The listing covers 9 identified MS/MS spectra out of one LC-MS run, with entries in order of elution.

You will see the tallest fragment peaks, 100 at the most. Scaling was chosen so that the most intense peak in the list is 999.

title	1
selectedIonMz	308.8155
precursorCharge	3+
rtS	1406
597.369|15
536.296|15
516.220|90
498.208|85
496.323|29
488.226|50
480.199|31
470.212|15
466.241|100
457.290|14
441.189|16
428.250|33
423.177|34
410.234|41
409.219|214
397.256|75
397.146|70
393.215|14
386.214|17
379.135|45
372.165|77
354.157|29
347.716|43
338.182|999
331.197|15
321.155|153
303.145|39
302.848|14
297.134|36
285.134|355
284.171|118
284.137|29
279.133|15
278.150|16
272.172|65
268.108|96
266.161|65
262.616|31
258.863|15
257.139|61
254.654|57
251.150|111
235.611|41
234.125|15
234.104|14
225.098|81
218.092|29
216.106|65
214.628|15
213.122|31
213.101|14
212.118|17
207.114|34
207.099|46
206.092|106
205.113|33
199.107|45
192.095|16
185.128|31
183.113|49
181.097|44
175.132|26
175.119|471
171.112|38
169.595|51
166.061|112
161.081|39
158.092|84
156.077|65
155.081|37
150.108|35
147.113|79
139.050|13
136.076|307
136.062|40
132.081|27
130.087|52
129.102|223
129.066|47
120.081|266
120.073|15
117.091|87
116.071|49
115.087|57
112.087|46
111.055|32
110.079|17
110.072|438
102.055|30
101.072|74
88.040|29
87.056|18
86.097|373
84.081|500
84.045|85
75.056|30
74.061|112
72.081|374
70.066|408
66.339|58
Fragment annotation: [(101.072, "internal-GA-CO"), (110.072, "immonium H"), (112.087, "immonium R-NH3"), (120.081, "immonium F"), (129.066, "internal-GA"), (136.076, "immonium Y"), (158.092, "y1-NH3"), (161.081, "y2-NH3^2"), (169.595, "y2^2"), (175.119, "y1"), (205.113, "y3^2"), (225.098, "internal-HS"), (257.139, "a2"), (285.134, "b2"), (321.155, "y2-NH3"), (338.182, "y2"), (354.157, "b3-H2O"), (372.165, "b3"), (409.219, "y3"), (441.189, "b4-H2O"), (466.241, "y4"), (488.226, "a5"), (498.208, "b5-H2O"), (516.220, "b5")]
Match: FHSSGAYR
ID confidence: 0.99
Molecular formula: C41H57N13O12
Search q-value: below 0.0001
From protein: Probable ATP-dependent RNA helicase DHX35 (Dhx35, A2ACQ1)
Another precursor seems to contribute: KTPTVIHK [z=3] - y1 147.113, y2 284.171, y3 397.256, b4 428.250, y4 496.323, y5 597.369

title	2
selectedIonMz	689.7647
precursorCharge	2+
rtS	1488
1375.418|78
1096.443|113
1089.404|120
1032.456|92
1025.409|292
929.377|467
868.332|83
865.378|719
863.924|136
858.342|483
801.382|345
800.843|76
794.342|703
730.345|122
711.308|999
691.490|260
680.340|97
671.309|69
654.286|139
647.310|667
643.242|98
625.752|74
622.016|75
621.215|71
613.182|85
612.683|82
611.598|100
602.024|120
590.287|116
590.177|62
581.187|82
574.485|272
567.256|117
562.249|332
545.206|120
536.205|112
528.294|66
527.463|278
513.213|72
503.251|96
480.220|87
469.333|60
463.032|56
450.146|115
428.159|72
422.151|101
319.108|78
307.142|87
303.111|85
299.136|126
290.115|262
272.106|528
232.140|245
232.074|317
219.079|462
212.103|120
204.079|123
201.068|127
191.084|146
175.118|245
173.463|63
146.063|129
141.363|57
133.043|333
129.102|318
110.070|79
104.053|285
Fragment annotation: [(104.053, "immonium M"), (133.043, "immonium C(cam)"), (175.118, "y1"), (191.084, "a2"), (201.068, "b2-H2O"), (219.079, "b2"), (232.140, "y2"), (272.106, "b3-H2O"), (290.115, "b3"), (303.111, "internal-AC[+57.0215]A"), (319.108, "internal-SAC[+57.0215]"), (422.151, "a4"), (450.146, "b4"), (480.220, "y4"), (513.213, "y10-CH4SO^2"), (536.205, "y10-H2O^2"), (545.206, "y10^2"), (567.256, "y5"), (590.287, "y6-CH4SO"), (647.310, "y7-CH4SO"), (654.286, "y6"), (711.308, "y7"), (794.342, "y8-CH4SO"), (858.342, "y8"), (865.378, "y9-CH4SO"), (929.377, "y9"), (1025.409, "y10-CH4SO"), (1089.404, "y10"), (1096.443, "y11-CH4SO")]
Match: MSAC[+57.0215]AM[+15.9949]GSSTM[+15.9949]GR
ID confidence: 0.99
Molecular formula: C49H87N17O21S4
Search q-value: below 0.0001
From protein: Lamina-associated polypeptide 2, isoforms alpha/zeta (Tmpo, Q61033)

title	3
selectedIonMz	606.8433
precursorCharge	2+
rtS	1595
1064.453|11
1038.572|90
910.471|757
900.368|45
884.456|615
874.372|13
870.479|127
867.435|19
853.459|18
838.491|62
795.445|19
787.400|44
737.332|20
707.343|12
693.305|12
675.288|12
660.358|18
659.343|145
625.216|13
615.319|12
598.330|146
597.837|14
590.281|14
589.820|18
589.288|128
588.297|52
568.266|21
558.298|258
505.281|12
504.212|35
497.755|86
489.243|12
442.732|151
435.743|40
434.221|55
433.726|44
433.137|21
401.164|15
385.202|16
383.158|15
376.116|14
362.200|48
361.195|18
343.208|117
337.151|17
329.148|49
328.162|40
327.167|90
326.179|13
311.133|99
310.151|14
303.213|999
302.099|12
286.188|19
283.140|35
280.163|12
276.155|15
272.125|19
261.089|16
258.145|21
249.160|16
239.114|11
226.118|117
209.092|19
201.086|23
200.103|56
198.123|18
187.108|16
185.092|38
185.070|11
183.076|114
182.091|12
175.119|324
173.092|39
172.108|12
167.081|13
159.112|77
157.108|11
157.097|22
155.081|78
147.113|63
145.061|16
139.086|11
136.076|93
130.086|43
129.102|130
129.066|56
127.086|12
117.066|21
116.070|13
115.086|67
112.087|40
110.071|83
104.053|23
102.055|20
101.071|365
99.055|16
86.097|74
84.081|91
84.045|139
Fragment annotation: [(84.045, "immonium Q-NH3"), (84.081, "immonium K-NH3"), (86.097, "immonium L/I"), (101.071, "immonium Q"), (112.087, "immonium R-NH3"), (157.108, "y1-H2O"), (159.112, "a2"), (175.119, "y1"), (187.108, "b2"), (286.188, "y2-NH3"), (303.213, "y2"), (326.179, "b3-NH3"), (343.208, "b3"), (435.743, "y7^2"), (505.281, "y8-NH3^2"), (597.837, "prec-H2O^2"), (598.330, "prec-NH3^2"), (795.445, "b7"), (853.459, "y7-NH3"), (870.479, "y7"), (910.471, "b8"), (1038.572, "b9")]
Match: SVRPNLQDKR
ID confidence: 0.90
Molecular formula: C50H89N19O16
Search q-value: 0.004
From protein: Sorbin and SH3 domain-containing protein 2 (Sorbs2, Q3UTJ2)

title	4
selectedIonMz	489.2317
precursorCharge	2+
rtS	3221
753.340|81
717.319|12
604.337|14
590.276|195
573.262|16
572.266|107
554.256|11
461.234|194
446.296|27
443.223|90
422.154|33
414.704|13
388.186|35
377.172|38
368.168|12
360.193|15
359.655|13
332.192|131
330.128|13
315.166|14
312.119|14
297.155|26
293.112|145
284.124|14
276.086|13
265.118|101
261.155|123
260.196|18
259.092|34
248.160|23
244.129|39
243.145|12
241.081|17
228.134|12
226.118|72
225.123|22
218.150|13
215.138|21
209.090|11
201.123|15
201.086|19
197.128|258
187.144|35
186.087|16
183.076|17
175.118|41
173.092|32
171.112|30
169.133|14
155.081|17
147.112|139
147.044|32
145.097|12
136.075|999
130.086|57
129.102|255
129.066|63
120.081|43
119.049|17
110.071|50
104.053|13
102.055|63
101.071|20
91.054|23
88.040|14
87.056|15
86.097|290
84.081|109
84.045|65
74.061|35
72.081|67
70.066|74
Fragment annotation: [(84.045, "a1"), (84.081, "immonium K-NH3"), (86.097, "immonium L/I"), (87.056, "immonium N"), (101.071, "immonium Q"), (102.055, "immonium E"), (129.102, "y1-H2O"), (130.086, "y1-NH3"), (136.075, "immonium Y"), (147.112, "y1"), (173.092, "internal-EA-CO"), (183.076, "internal-EA-H2O"), (186.087, "internal-AN"), (197.128, "a2"), (201.086, "internal-EA"), (225.123, "b2"), (241.081, "internal-EE-H2O"), (243.145, "y2-H2O"), (244.129, "y2-NH3"), (259.092, "internal-EE"), (261.155, "y2"), (265.118, "internal-YE-CO"), (293.112, "internal-YE"), (312.119, "internal-EEA-H2O"), (315.166, "y3-NH3"), (330.128, "internal-EEA"), (332.192, "y3"), (360.193, "a3"), (368.168, "y6-H2O^2"), (377.172, "y6^2"), (388.186, "b3"), (422.154, "internal-YEE"), (443.223, "y4-H2O"), (461.234, "y4"), (572.266, "y5-H2O"), (590.276, "y5"), (753.340, "y6")]
Match: [-17.0265]-QIYEEANK
ID confidence: 0.99
Molecular formula: C43H64N10O16
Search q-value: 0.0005
From protein: Crooked neck-like protein 1 (Crnkl1, P63154)

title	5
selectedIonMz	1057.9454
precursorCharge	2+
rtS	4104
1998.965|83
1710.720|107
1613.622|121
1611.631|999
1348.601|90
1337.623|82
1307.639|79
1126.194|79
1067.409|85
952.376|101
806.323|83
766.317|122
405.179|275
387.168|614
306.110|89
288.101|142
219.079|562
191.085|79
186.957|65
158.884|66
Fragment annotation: [(191.085, "a2"), (219.079, "b2"), (288.101, "b3-H2O"), (306.110, "b3"), (387.168, "b4-H2O"), (405.179, "b4"), (766.317, "y7"), (806.323, "y15^2"), (952.376, "y9"), (1067.409, "y10"), (1611.631, "y15"), (1710.720, "y16")]
Match: M[+15.9949]ASVVPGQFDDADSSDSENK
ID confidence: 0.90
Molecular formula: C85H131N23O38S
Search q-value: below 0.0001
From protein: Serine/threonine-protein kinase RIO1 (Riok1, Q922Q2)

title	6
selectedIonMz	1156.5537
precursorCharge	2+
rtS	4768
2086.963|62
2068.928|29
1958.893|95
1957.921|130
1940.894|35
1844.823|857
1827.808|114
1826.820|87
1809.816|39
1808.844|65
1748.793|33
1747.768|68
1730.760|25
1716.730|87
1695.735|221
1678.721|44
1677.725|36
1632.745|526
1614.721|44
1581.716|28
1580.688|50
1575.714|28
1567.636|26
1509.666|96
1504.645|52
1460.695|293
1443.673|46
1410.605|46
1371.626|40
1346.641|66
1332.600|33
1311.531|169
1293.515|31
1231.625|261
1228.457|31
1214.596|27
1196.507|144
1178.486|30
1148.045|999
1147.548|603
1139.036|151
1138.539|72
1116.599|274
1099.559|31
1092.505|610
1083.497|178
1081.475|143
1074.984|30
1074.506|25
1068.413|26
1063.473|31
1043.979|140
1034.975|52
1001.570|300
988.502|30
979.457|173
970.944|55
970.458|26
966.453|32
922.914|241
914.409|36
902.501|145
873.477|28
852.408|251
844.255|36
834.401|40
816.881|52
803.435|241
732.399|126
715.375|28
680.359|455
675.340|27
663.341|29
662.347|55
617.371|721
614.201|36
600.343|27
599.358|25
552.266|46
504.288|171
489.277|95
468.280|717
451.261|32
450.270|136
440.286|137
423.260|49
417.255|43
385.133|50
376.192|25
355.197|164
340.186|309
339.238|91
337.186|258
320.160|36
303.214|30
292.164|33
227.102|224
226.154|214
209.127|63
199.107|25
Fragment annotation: [(199.107, "internal-PE-CO"), (209.127, "b2-NH3"), (226.154, "b2"), (227.102, "internal-PE"), (303.214, "y2"), (337.186, "b3-H2O"), (340.186, "internal-PEL"), (355.197, "b3"), (385.133, "internal-PDGD"), (417.255, "y3"), (440.286, "a4"), (450.270, "b4-H2O"), (468.280, "b4"), (504.288, "y4"), (552.266, "internal-PELPD"), (599.358, "y5-H2O"), (600.343, "y5-NH3"), (614.201, "internal-PDGDND"), (617.371, "y5"), (662.347, "b6-H2O"), (680.359, "b6"), (715.375, "y6-NH3"), (732.399, "y6"), (803.435, "y7"), (816.881, "y15^2"), (834.401, "b8-H2O"), (852.408, "b8"), (902.501, "y8"), (914.409, "y17-NH3^2"), (922.914, "y17^2"), (966.453, "b9"), (970.458, "y18-H2O^2"), (970.944, "y18-NH3^2"), (979.457, "y18^2"), (1001.570, "y9"), (1034.975, "y19-H2O^2"), (1043.979, "y19^2"), (1063.473, "b10-H2O"), (1074.984, "b20-NH3^2"), (1081.475, "b10"), (1083.497, "b20^2"), (1092.505, "y20^2"), (1116.599, "y10"), (1147.548, "prec-H2O^2"), (1148.045, "prec-NH3^2"), (1178.486, "b11-H2O"), (1196.507, "b11"), (1214.596, "y11-NH3"), (1231.625, "y11"), (1293.515, "b12-H2O"), (1311.531, "b12"), (1346.641, "y12"), (1410.605, "b13"), (1443.673, "y13-NH3"), (1460.695, "y13"), (1509.666, "b14"), (1575.714, "y14"), (1614.721, "y15-H2O"), (1632.745, "y15"), (1677.725, "b16-H2O"), (1678.721, "b16-H2O M+1"), (1695.735, "b16"), (1747.768, "y16"), (1826.820, "y17-H2O"), (1827.808, "y17-NH3"), (1844.823, "y17"), (1940.894, "y18-NH3"), (1957.921, "y18"), (2068.928, "y19-H2O"), (2086.963, "y19")]
Match: KPELPDGDNDDDVVADISNRK
ID confidence: 0.99
Molecular formula: C95H154N28O39
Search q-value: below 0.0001
From protein: Scinderin (Scin, Q60604)

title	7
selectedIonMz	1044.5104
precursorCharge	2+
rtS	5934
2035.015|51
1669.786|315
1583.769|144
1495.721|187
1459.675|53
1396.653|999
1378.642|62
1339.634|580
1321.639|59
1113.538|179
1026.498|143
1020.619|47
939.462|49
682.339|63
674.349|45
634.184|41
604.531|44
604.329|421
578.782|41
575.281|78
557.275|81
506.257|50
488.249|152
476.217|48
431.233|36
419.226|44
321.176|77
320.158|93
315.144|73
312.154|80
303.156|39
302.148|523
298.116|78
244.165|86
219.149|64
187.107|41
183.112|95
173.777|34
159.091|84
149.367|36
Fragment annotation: [(187.107, "internal-VS"), (244.165, "y2"), (302.148, "b3-H2O"), (320.158, "b3"), (419.226, "b4"), (488.249, "b5-H2O"), (506.257, "b5"), (557.275, "y11^2"), (575.281, "b6-H2O"), (674.349, "b7-H2O"), (682.339, "y6"), (939.462, "y9"), (1026.498, "y10"), (1113.538, "y11"), (1321.639, "y13-H2O"), (1339.634, "y13"), (1378.642, "y14-H2O"), (1396.653, "y14"), (1495.721, "y15"), (1669.786, "y17")]
Match: ATFVSSVGPESSSGLSSYTPK
ID confidence: 0.99
Molecular formula: C91H142N22O34
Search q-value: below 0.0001
From protein: Taperin (Tprn, A2AI08)

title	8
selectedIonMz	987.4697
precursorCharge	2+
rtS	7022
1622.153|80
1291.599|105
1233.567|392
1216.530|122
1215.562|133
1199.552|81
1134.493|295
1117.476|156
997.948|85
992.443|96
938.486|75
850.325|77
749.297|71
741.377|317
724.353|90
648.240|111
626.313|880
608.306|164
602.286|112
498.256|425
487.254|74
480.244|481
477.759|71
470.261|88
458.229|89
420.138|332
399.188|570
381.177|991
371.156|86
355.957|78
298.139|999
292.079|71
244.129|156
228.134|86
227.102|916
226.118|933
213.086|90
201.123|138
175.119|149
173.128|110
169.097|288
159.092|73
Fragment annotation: [(226.118, "y2-H2O"), (227.102, "y2-NH3"), (244.129, "y2"), (292.079, "b2"), (298.139, "internal-PAE"), (399.188, "internal-PAET"), (420.138, "b3"), (498.256, "internal-PAETV"), (626.313, "y6-H2O"), (724.353, "y7-NH3"), (741.377, "y7"), (749.297, "b6"), (1117.476, "b10-NH3"), (1134.493, "b10"), (1215.562, "b11-H2O"), (1216.530, "b11-NH3"), (1233.567, "b11")]
Match: C[+57.0215]MQLDTTGNLVPAETVQP
ID confidence: 0.90
Molecular formula: C82H136N22O30S2
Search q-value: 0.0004
From protein: GATOR2 complex protein MIOS (Mios, Q8VE19)

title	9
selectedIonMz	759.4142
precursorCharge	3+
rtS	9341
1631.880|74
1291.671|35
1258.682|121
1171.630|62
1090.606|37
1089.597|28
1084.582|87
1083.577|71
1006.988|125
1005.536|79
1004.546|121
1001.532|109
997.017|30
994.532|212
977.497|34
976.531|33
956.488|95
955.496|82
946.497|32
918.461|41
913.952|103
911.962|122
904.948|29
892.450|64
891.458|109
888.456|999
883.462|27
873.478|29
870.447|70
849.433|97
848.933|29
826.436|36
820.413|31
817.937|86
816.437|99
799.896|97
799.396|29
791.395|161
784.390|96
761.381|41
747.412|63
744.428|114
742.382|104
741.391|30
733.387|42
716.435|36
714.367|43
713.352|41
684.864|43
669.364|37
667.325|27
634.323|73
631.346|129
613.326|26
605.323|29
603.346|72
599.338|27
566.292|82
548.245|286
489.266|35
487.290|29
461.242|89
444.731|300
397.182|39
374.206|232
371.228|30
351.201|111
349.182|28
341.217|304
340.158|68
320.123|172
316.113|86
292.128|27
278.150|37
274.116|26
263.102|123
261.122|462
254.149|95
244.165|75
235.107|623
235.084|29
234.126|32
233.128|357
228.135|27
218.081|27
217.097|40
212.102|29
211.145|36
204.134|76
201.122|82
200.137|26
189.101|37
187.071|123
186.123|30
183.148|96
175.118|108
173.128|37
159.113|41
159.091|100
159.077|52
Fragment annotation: [(159.077, "b2"), (244.165, "y2"), (254.149, "b3-H2O"), (341.217, "y3"), (351.201, "b4-H2O"), (371.228, "internal-LSGL"), (374.206, "internal-LPY"), (444.731, "y8^2"), (461.242, "internal-SLPY"), (487.290, "internal-LPYL"), (548.245, "internal-PPSHE"), (631.346, "internal-PYLSGL"), (634.323, "internal-PYLPY"), (791.395, "y7"), (816.437, "y15^2"), (870.447, "y8-H2O"), (888.456, "y8"), (994.532, "y18-NH3^2"), (1001.532, "y9"), (1171.630, "y11"), (1258.682, "y12"), (1631.880, "y15")]
Match: ASLPYLPYLSGLLPPSHEPPK
ID confidence: 0.90
Molecular formula: C109H166N24O29
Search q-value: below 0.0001
From protein: Peroxynitrite isomerase THAP4 (Thap4, Q6P3Z3)

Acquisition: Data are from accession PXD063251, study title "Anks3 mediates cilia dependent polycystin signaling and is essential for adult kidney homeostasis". The sample comes from Mus musculus. The peptides come from proteins digested with trypsin. Note that the instrument was Q Exactive Plus.